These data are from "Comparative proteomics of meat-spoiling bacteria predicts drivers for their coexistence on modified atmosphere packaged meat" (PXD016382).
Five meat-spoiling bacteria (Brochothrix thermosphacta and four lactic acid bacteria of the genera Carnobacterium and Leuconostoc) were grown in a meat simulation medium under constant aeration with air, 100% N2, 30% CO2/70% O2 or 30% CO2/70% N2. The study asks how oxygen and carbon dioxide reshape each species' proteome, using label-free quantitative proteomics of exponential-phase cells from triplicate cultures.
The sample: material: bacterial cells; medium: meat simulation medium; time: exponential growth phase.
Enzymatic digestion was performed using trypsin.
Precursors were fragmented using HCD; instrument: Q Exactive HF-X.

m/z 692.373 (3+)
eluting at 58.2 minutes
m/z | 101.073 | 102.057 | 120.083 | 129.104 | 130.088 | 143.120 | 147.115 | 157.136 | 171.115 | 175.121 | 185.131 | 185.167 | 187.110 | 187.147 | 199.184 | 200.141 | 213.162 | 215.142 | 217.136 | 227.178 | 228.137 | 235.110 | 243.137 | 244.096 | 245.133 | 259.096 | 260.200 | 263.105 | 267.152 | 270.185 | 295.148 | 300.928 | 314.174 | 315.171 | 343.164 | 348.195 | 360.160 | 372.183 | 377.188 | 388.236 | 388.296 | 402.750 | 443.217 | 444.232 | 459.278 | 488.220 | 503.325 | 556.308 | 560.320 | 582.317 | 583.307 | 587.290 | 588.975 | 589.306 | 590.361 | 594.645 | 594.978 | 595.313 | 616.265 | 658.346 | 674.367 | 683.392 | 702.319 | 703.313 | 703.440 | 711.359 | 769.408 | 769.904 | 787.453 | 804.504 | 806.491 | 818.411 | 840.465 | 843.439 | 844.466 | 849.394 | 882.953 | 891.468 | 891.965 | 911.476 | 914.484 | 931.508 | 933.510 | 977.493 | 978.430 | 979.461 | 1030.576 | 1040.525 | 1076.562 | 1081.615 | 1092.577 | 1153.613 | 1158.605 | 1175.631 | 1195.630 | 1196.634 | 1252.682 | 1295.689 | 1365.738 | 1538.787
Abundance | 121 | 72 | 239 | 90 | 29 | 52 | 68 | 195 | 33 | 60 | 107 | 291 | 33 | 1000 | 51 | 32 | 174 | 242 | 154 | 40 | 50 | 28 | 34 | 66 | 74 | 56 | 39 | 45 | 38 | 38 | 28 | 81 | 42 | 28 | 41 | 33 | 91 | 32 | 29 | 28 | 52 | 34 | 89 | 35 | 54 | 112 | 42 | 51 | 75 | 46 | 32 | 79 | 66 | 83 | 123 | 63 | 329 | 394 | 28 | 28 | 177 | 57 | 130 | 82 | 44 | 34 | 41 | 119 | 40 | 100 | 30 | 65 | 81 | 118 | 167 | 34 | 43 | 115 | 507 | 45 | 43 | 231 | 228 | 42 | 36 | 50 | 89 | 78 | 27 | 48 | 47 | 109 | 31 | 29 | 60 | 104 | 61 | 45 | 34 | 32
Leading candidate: AIEEIFDVQVSGLNTANVR (0.99)
PTMs: none
Chemical formula: C90H147N25O31
Calculated monoisotopic mass: 2074.0695 Da
Intensity explained: 21%
Source protein: Large ribosomal subunit protein uL23 (rplW, A0AB35G0T8)
Protein positions: 41-59
Taxon: Leuconostoc gelidum
Fragment ions: imm F 120.083; y9 931.508; a2 157.136; y6 674.367; y8 844.466; imm Q 101.073; b2 185.131; y10 1030.576; b4 443.217; y5 560.320; imm E 102.057; b7 818.411; y1 175.121; y4 459.278; b5 556.308; y9-NH3 914.484; b3 314.174; y7 787.453; y3 388.236